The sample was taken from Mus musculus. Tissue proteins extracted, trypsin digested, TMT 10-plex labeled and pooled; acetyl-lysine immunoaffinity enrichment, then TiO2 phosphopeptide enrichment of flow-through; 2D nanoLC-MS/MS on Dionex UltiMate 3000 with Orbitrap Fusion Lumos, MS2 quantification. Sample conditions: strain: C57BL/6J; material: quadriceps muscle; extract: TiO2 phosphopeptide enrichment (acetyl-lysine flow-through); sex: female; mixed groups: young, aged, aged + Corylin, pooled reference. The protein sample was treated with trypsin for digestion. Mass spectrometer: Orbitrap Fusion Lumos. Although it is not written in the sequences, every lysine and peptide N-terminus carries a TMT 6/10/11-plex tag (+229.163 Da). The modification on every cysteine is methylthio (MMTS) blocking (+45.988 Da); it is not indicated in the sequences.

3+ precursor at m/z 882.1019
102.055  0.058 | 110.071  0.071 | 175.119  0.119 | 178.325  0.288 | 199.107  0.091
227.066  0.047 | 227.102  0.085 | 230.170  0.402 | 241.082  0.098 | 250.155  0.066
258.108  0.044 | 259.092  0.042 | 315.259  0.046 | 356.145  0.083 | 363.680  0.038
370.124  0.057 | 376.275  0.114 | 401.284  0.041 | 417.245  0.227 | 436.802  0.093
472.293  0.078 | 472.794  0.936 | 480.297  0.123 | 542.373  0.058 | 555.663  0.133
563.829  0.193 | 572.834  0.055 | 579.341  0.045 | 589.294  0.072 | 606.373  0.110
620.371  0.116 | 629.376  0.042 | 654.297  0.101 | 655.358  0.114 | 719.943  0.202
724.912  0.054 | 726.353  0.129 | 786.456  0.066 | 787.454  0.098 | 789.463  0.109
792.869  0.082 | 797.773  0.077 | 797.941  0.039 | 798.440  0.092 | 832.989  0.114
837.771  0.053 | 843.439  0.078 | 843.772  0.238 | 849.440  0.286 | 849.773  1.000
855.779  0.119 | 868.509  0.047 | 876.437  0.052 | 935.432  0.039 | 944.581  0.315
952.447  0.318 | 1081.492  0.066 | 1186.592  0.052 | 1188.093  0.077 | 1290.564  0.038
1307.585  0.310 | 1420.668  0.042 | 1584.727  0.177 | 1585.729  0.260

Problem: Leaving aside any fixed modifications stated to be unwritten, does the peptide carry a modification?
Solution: Yes. Present: phosphorylation on S6.

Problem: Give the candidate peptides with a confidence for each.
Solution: LEKMPS[Phospho]IPEEPEHGDLER
Estimated probability: 0.90

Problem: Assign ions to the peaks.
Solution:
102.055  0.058 [imm(E)] | 110.071  0.071 [imm(H)] | 175.119  0.119 [y1] | 178.325  0.288 [unassigned] | 199.107  0.091 [unassigned]
227.066  0.047 [unassigned] | 227.102  0.085 [unassigned] | 230.170  0.402 [tag ion] | 241.082  0.098 [unassigned] | 250.155  0.066 [unassigned]
258.108  0.044 [unassigned] | 259.092  0.042 [unassigned] | 315.259  0.046 [a1] | 356.145  0.083 [internal PEE] | 363.680  0.038 [y6++]
370.124  0.057 [unassigned] | 376.275  0.114 [unassigned] | 401.284  0.041 [unassigned] | 417.245  0.227 [y3] | 436.802  0.093 [unassigned]
472.293  0.078 [b2] | 472.794  0.936 [unassigned] | 480.297  0.123 [unassigned] | 542.373  0.058 [unassigned] | 555.663  0.133 [unassigned]
563.829  0.193 [unassigned] | 572.834  0.055 [unassigned] | 579.341  0.045 [unassigned] | 589.294  0.072 [y5] | 606.373  0.110 [unassigned]
620.371  0.116 [unassigned] | 629.376  0.042 [unassigned] | 654.297  0.101 [y11++] | 655.358  0.114 [unassigned] | 719.943  0.202 [unassigned]
724.912  0.054 [unassigned] | 726.353  0.129 [y6] | 786.456  0.066 [unassigned] | 787.454  0.098 [unassigned] | 789.463  0.109 [unassigned]
792.869  0.082 [unassigned] | 797.773  0.077 [unassigned] | 797.941  0.039 [b10-H3PO4++] | 798.440  0.092 [unassigned] | 832.989  0.114 [unassigned]
837.771  0.053 [unassigned] | 843.439  0.078 [unassigned] | 843.772  0.238 [unassigned] | 849.440  0.286 [unassigned] | 849.773  1.000 [unassigned]
855.779  0.119 [unassigned] | 868.509  0.047 [unassigned] | 876.437  0.052 [precursor-NH3+++] | 935.432  0.039 [unassigned] | 944.581  0.315 [unassigned]
952.447  0.318 [y8] | 1081.492  0.066 [y9] | 1186.592  0.052 [unassigned] | 1188.093  0.077 [unassigned] | 1290.564  0.038 [y11-NH3]
1307.585  0.310 [y11] | 1420.668  0.042 [y12] | 1584.727  0.177 [unassigned] | 1585.729  0.260 [unassigned]

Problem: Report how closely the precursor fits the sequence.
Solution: The error is -6.9 ppm, given a calculated m/z of 882.1080.

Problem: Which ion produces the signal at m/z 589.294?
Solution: The identity of the m/z 589.294 peak is y5: the last 5 residues (GDLER), charge 1+.

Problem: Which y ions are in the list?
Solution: y1, y3, y5, y6, y8, y9, y11 and y12.